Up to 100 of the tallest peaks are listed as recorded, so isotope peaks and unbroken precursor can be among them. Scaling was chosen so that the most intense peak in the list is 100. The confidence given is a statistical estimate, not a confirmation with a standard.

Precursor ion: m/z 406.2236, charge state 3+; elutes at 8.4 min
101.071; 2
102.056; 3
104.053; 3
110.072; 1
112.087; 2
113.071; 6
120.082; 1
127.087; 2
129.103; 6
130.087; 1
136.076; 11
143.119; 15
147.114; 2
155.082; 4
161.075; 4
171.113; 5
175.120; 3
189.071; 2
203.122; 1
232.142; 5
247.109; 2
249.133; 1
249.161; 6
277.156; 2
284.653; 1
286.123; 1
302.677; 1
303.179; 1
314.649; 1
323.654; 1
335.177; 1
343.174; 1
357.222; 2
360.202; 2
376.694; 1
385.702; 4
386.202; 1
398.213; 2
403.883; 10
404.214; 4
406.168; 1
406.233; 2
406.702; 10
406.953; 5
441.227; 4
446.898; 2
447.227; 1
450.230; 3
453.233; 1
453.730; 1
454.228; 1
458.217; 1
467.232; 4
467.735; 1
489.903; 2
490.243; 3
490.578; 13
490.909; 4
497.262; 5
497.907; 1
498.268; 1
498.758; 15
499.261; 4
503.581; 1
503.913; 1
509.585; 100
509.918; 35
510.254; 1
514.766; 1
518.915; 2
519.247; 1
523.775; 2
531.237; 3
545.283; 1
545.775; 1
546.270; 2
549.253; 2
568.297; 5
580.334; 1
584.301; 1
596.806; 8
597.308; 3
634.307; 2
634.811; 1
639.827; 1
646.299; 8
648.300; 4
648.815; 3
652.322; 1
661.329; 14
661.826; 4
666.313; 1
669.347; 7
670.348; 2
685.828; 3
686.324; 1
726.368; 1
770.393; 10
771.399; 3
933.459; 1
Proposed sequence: AVLYTTAHNAR, probability 99%
Modified residues: none | Formula: C53H85N17O16 | Calculated mass: 1215.6360 Da | Precursor mass error: +10.6 ppm | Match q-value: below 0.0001 | Protein's organism: Acididesulfobacillus acetoxydans
Ions assigned:
ion	m/z
imm H	110.072
imm R-17	112.087
imm Y	136.076
a2	143.119
b2	171.113
y1	175.120
y4(2+)	249.133
y5(2+)	284.653
y6(2+)	335.177
y3-17	343.174
y3	360.202
y7-18(2+)	376.694
y7(2+)	385.702
y7(2+) M+1	386.202
y8(2+)	467.232
y8(2+) M+1	467.735
y4	497.262
y4 M+1	498.268
y9-18(2+)	514.766
y9(2+)	523.775
y5	568.297
y6-17	652.322
y6	669.347
y6 M+1	670.348
y7	770.393
y7 M+1	771.399
y8	933.459

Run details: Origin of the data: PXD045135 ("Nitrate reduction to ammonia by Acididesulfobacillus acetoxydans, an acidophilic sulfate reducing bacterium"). The sample analysed here came from Acididesulfobacillus acetoxydans. Recorded for this sample: strain: DSM 29876; material: cells; medium: anoxic basal medium with glycerol and yeast extract; time: mid-exponential phase; treatment: sulfate as electron acceptor (20 mM sulfate). The peptides result from digestion with trypsin. Measured on Orbitrap Exploris 480 (HCD).